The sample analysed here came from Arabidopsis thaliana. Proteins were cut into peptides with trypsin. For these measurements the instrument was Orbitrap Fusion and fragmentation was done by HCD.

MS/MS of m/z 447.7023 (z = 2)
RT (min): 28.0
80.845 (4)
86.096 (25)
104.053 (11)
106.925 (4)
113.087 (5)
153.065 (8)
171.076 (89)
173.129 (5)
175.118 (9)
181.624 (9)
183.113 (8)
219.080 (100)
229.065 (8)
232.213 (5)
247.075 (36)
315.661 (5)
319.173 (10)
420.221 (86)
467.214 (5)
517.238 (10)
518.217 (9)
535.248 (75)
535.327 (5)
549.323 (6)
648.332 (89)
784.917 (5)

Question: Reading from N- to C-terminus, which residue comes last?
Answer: Arginine [R].

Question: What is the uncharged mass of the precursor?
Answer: Taking the proton mass 1.00728 off the m/z and then multiplying by 2 gives 893.390 Da.

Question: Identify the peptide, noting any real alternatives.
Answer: DMLDTGSR (0.99)

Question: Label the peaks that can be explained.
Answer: 86.096 is immonium L/I, 104.053 is immonium M, 175.118 is y(1), 219.080 is a(2), 229.065 is b(2)-H2O, 247.075 is b(2), 315.661 is y(6)-H2O²⁺, 319.173 is y(3), 420.221 is y(4), 517.238 is y(5)-H2O, 518.217 is y(5)-NH3, 535.248 is y(5), 648.332 is y(6)